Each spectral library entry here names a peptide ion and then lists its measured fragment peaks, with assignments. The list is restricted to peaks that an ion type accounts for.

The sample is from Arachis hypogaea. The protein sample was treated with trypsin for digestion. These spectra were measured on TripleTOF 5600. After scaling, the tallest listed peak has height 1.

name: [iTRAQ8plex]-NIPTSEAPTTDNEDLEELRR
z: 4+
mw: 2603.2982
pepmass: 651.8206
mass  abundance  assignment
158.09  0.04  y1-17
171.11  0.13  int(PT-28)
175.12  0.17  y1
181.10  0.07  int(PT-18)
199.10  0.08  int(PT)
217.08  0.06  int(SE)
305.21  0.08  whole tag
391.26  0.06  a1
419.25  1.00  b1
444.30  0.05  y3
504.34  0.21  a2
532.33  0.87  b2
556.32  0.05  y4-17
573.34  0.04  y4
730.44  0.09  b4
745.85  0.08  y12^2
794.40  0.13  y13^2
798.45  0.04  y6-17
799.45  0.10  b5-18
815.46  0.07  y6
817.48  0.05  b5
913.48  0.04  y7-17
946.49  0.08  b6
988.45  0.07  y17^2
1037.00  0.06  y18^2
1173.58  0.10  y9
1288.62  0.04  y10
1372.65  0.06  y11-17
1389.66  0.11  y11
1473.69  0.04  y12-17
1570.74  0.09  y13-17
1587.74  0.59  y13
1658.76  0.15  y14
1787.82  0.08  y15
1874.86  0.09  y16
$$$$
Confidence: 0.99

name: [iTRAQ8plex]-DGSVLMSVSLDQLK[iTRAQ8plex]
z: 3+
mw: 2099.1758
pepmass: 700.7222
mass  abundance  assignment
420.24  0.59  b1
451.31  1.00  y1
536.30  0.25  a3
564.30  0.25  b3
564.40  0.34  y2
645.35  0.22  b4-18
663.37  0.59  b4
692.47  0.14  y3
776.44  0.68  b5
807.50  0.22  y4
976.49  0.36  b7-18
$$$$
Confidence: 0.99

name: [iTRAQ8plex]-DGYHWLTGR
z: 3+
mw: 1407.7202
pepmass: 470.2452
mass  abundance  assignment
110.07  1.00  imm. H
136.08  0.37  imm. Y
158.09  0.15  y1-17
159.09  0.57  imm. W
175.12  0.22  y1
333.19  0.07  y3
385.21  0.07  y6^2
420.23  0.42  b1
446.27  0.42  y4
477.26  0.28  b2
612.33  0.29  a3
615.33  0.09  y5-17
632.36  0.26  y5
640.32  0.28  b3
$$$$
Confidence: 0.99

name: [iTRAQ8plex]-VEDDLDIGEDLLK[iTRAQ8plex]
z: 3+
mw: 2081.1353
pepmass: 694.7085
mass  abundance  assignment
302.10  0.14  int(GED)
376.28  0.06  a1
404.28  0.45  b1
451.31  1.00  y1
533.32  0.17  b2
564.41  0.32  y2
648.34  0.15  b3
677.50  0.05  y3
745.37  0.06  b4-18
763.38  0.32  b4
848.46  0.05  a5
876.46  0.12  b5
978.58  0.11  y6
991.49  0.88  b6
1104.58  0.10  b7
1405.64  0.13  b10
$$$$
Confidence: 0.99

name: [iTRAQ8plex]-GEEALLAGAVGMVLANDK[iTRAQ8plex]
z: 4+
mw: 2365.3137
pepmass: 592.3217
mass  abundance  assignment
104.05  0.08  imm. M
200.10  0.08  int(AGA)
242.15  0.09  int(LAG)
288.14  0.14  int(VGM)
362.23  0.09  b1
451.31  0.30  y1
491.28  0.26  b2
566.35  0.13  y2
620.32  0.55  b3
663.35  0.23  y3-17
691.35  0.11  b4
751.43  0.25  y4
776.44  0.13  a5
804.44  1.00  b5
864.50  0.23  y5
917.53  0.18  b6
963.57  0.11  y6
988.57  0.16  b7
1116.63  0.14  b9
1272.72  0.12  b11
$$$$
Confidence: 0.99